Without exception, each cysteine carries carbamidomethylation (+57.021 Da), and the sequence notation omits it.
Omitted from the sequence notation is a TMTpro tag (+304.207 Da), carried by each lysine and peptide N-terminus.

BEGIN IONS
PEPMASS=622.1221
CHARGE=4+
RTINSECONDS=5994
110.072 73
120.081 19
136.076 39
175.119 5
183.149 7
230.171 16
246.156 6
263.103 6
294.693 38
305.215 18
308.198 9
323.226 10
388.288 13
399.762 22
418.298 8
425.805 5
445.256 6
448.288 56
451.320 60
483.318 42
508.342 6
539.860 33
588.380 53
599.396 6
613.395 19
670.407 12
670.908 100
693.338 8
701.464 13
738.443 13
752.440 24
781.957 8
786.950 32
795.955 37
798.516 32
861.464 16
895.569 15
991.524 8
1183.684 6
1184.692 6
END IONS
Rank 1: LKDLFDYSPPLHK (99%)
Backbone bonds with an ion: 12 of 12
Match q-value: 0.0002
Protein: Bcl-2-associated transcription factor 1 (BCLAF1, Q9NYF8)
Protein's organism: Homo sapiens
Order not shown by the fragments: none
Assignments: 110.072: immonium H, 120.081: immonium F, 136.076: immonium Y, 263.103: internal FD, 294.693: y2++, 305.215: tag ion, 308.198: internal PPL, 399.762: y4++, 418.298: b1, 425.805: b2++, 445.256: internal PPLH, 448.288: y5++, 451.320: y1, 483.318: b3++, 539.860: b4++, 588.380: y2, 613.395: b5++, 670.908: b6++, 701.464: y3, 752.440: b7++, 786.950: b8-H2O++, 795.955: b8++, 798.516: y4, 895.569: y5

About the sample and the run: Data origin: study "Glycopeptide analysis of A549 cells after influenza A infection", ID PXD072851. Recorded for this sample: organism: Homo sapiens; influenza A virus; strain: A549; material: cells; fraction: F13. Protease used: trypsin. The experiment used HCD for fragmentation.